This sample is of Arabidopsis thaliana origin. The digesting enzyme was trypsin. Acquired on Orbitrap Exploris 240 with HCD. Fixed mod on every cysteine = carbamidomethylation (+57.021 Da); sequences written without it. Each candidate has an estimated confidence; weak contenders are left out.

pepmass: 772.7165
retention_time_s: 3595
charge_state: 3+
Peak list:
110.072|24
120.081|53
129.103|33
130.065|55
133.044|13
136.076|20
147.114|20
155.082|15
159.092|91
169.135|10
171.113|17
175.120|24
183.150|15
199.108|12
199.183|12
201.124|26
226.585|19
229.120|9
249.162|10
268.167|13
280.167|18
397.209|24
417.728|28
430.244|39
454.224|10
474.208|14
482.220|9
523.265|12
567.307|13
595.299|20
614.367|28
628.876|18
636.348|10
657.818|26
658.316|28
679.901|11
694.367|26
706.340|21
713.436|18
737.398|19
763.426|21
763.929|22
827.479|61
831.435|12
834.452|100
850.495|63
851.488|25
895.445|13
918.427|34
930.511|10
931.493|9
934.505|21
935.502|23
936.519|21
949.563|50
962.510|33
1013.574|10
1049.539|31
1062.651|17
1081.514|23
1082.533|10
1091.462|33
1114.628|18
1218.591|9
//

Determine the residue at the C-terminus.
Arginine (R).

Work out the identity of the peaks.
y1 +R (175.120), y4 +SFN (523.265), y5 +L (636.348), y6 +T (737.398), y7 +P (834.452), y7 2+ (417.728), y9 +GA (962.510), y10 +S (1049.539), b9 (895.445), b10 +W (1081.514), b13 2+ +WSG (706.340), y11-NH3 (1218.591), b9-CH4SO (831.435), Imm-F (120.081), Imm-W (159.092)

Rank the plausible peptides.
KVTSFAM[+15.9949]GGWWSGAPTLSFNR (0.99)

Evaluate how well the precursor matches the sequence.
Calculated m/z: 772.7125; error: +5.2 ppm.

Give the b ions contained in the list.
b9, b10 and b13.

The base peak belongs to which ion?
The identity of the m/z 834.452 peak is y7: the last 7 residues (PTLSFNR), charge 1+.